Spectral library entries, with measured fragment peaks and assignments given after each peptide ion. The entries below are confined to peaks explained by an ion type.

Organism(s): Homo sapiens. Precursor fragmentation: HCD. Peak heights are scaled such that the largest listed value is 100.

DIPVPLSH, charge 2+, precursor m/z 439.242
110.07; 6.5 immonium H | 156.08; 22.7 y1 | 169.13; 60.4 int PV-CO
183.15; 2.5 int IP-CO | 197.13; 26.6 int PV | 201.12; 74.5 a2
211.14; 6.6 int IP | 225.10; 13.2 y2-H2O | 227.13; 6.2 y4^2+
229.12; 7.3 b2 | 243.11; 36.3 y2 | 294.18; 1.7 int PVP
298.17; 6.9 a3 | 325.18; 2.6 y6^2+ | 356.19; 2.0 y3
435.24; 11.6 y4-H2O | 453.24; 100.0 y4 | 552.31; 2.6 y5
649.36; 8.4 y6
Match confidence: 0.99

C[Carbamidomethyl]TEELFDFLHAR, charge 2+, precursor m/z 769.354
102.06; 19.5 immonium E | 110.07; 24.4 immonium H | 120.08; 75.6 immonium F
133.04; 33.7 a1 | 175.12; 54.1 y1 | 231.10; 19.2 int TE
234.09; 37.2 a2 | 244.07; 23.1 b2-H2O | 246.16; 27.9 y2
259.09; 18.8 int EE | 262.08; 43.4 b2 | 373.12; 24.6 b3-H2O
383.21; 28.4 y3 | 391.13; 23.2 b3 | 496.30; 9.6 y4
520.17; 22.8 b4 | 643.37; 49.7 y5 | 758.39; 41.5 y6
905.46; 100.0 y7 | 1018.55; 31.4 y8 | 1147.59; 27.9 y9
1276.63; 20.7 y10
Match confidence: 0.90

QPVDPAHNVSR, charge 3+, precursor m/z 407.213
110.07; 38.3 immonium H | 141.10; 7.0 int PA-CO | 169.10; 7.9 int PA
175.12; 7.2 y1 | 187.11; 2.9 int VS | 208.11; 12.4 b2-H2O
209.09; 24.0 b2-NH3 | 215.10; 6.6 int VD | 252.11; 2.4 int HN
262.15; 7.6 y2 | 306.66; 61.4 y5^2+ | 342.18; 16.8 y6^2+
361.22; 13.7 y3 | 364.18; 3.1 b7-H2O^2+ | 381.70; 4.8 y7-H2O^2+
390.71; 100.0 y7^2+ | 401.21; 26.3 p-H2O^3+ | 422.20; 49.9 b4-H2O
448.22; 30.4 y8^2+ | 458.24; 6.1 y4-NH3 | 475.26; 59.0 y4
497.76; 7.4 y9^2+ | 519.26; 7.4 b5-H2O | 590.29; 22.9 b6-H2O
612.32; 38.6 y5 | 683.36; 16.7 y6 | 780.41; 8.4 y7
Match confidence: 0.99